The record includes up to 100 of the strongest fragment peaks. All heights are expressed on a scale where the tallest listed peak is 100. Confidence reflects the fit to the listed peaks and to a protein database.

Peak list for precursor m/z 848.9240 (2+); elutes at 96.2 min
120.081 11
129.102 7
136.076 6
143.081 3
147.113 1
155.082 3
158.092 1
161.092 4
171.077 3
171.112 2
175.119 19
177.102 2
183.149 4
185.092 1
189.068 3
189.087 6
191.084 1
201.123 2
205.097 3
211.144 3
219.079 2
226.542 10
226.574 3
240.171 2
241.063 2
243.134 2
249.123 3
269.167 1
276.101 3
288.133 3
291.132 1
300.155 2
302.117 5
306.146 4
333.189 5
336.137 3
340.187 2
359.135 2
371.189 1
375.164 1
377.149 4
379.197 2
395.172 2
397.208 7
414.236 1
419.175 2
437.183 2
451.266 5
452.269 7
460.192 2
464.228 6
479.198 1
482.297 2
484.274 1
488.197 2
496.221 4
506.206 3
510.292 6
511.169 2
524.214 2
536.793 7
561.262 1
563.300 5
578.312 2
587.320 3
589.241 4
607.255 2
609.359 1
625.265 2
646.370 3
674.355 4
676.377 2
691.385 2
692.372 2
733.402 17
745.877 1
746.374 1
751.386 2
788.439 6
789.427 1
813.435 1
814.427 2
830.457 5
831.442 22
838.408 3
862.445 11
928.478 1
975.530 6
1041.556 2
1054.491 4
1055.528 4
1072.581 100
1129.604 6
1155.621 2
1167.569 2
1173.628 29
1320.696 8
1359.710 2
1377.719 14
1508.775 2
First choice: TSMGFTPLEGLVMGTR
Probability correct: 0.99
Alternative assignments: none close
PTMs: none | Precursor error: +0.6 ppm | Matched intensity: 69% | Bond coverage: 13 of 15 | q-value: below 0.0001 | Protein's organism: Fervidobacterium pennivorans | Observed mass: 1695.833 Da | Specificity: one end was not made by the enzyme | Residues whose order the peaks leave open: T1-S2, G14-T15
Fragment assignments: 175.119 -> y1; 333.189 -> y3; 464.228 -> y4; 563.300 -> y5; 676.377 -> y6; 733.402 -> y7; 862.445 -> y8; 975.530 -> y9; 1072.581 -> y10; 536.793 -> y10^2+; 1173.628 -> y11; 587.320 -> y11^2+; 1320.696 -> y12; 1377.719 -> y13; 189.087 -> b2; 377.149 -> b4; 524.214 -> b5; 625.265 -> b6; 158.092 -> y1-17; 1155.621 -> y11-18; 578.312 -> y11-18^2+; 1359.710 -> y13-18; 745.877 -> y14-18^2+; 746.374 -> y14-17^2+; 171.077 -> b2-18; 302.117 -> b3-18; 359.135 -> b4-18; 506.206 -> b5-18; 607.255 -> b6-18; 161.092 -> a2; 496.221 -> a5; 171.112 -> int(GL); 177.102 -> int(GF-28); 183.149 -> int(PL-28); 189.068 -> int(MG); 191.084 -> int(SM-28); 205.097 -> int(GF); 211.144 -> int(PL); 219.079 -> int(SM); 243.134 -> int(LE); 249.123 -> int(FT); 276.101 -> int(SMG); 288.133 -> int(GFT-18); 300.155 -> int(LEG); 306.146 -> int(GFT); 336.137 -> int(MGF); 340.187 -> int(PLE); 397.208 -> int(PLEG); 437.183 -> int(MGFT); 510.292 -> int(PLEGL); 609.359 -> int(PLEGLV); 120.081 -> Imm-F

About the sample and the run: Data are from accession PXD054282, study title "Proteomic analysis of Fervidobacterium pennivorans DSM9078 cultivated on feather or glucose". The sample comes from Fervidobacterium pennivorans DSM 9078. Sample conditions: strain: DSM 9078; genome: CP003260. Peptides were produced with trypsin as the protease. Analysis was carried out on Orbitrap Exploris 480.